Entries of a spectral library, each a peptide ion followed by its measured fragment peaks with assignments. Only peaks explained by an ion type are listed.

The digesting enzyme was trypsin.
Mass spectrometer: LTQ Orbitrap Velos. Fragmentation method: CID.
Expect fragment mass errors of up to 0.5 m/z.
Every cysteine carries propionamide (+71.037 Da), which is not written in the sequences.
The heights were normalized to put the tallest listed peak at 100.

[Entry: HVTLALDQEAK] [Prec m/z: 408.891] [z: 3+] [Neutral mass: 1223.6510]
       m/z     I(rel) Annotation
    147.08          3         y1
    201.13          3      y2-17
    261.62         15     b5(2+)
    295.61         19     y5(2+)
    318.21         25     b6(2+)
    352.21         70     y6(2+)
    375.55          9     b7(2+)
    387.70         11     y7(2+)
    433.25          4      b4-18
    451.21         22         b4
    452.29          3 b4 isotope
    475.31         14         y4
    476.30          4 y4 isotope
    504.35         11     b9(2+)
    522.28        100         b5
    523.29         10 b5 isotope
    539.67         14    b10(2+)
    590.27         66         y5
    591.29          8 y5 isotope
    635.36         13         b6
    636.48          2 b6 isotope
    703.37         20         y6
    704.41          4 y6 isotope
END
Reliability: confident

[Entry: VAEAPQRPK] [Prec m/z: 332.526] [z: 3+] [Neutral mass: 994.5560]
       m/z     I(rel) Annotation
    143.09          5         a2
    171.10          9         b2
    272.17          2         a3
    313.37          5     y5(2+)
    348.87          9     y6(2+)
    404.16         12  y7-18(2+)
    413.10        100     y7(2+)
    448.88         82     y8(2+)
END
Reliability: confident

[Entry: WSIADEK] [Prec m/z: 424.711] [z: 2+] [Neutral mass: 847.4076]
       m/z     I(rel) Annotation
    256.11         18      b2-18
    258.09         28      y2-18
    274.09         34         b2
    276.12         85         y2
    369.21         19      b3-18
    462.27         47         y4
    573.30         50         b5
    574.33          8 b5 isotope
    575.32        100         y5
    576.29         11 y5 isotope
    662.40         50         y6
END
Reliability: confident

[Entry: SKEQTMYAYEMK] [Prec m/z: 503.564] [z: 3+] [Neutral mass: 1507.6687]
       m/z     I(rel) Annotation
    215.98          7         b2
    278.22          7         y2
    344.33         48  b6-18(2+)
    353.06         26     b6(2+)
    402.71         64     y6(2+)
    407.18          9         y3
    425.81         44  b7-18(2+)
    434.80         23     b7(2+)
    456.24         12      b4-17
    461.30         39  b8-18(2+)
    468.33         17     y7(2+)
    470.32         23     b8(2+)
    473.28          9         b4
    542.83          7  b9-18(2+)
    551.89          6     b9(2+)
    570.24         53         y4
    571.38         11 y4 isotope
    607.35         12 b10-18(2+)
    641.32         68         y5
    642.39          9 y5 isotope
    647.54          7    y10(2+)
    705.31         26         b6
    804.33        100         y6
    805.37         31 y6 isotope
END
Reliability: confident